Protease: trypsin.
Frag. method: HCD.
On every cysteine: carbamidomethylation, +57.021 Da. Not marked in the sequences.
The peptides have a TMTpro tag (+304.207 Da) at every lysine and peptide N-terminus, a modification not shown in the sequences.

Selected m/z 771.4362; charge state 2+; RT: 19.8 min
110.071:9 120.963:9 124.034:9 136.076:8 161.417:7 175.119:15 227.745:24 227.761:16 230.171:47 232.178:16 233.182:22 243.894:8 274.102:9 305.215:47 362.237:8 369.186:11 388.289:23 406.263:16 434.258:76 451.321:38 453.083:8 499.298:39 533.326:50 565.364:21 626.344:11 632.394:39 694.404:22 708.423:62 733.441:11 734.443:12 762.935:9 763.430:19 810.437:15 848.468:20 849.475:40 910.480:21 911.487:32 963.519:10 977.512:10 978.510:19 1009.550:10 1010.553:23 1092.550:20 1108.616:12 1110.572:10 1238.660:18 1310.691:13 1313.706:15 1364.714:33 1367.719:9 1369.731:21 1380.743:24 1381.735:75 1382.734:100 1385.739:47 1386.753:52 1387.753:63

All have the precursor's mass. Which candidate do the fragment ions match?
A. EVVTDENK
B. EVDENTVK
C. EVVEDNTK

A = EVVTDENK.

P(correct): 99%
Peak identities:
mz,ion
305.215,whole tag
406.263,a(1)
434.258,b(1)
451.321,y(1)
533.326,b(2)
565.364,y(2)
632.394,b(3)
694.404,y(3)
733.441,b(4)
848.468,b(5)
910.480,y(5)
977.512,b(6)
1009.550,y(6)
1108.616,y(7)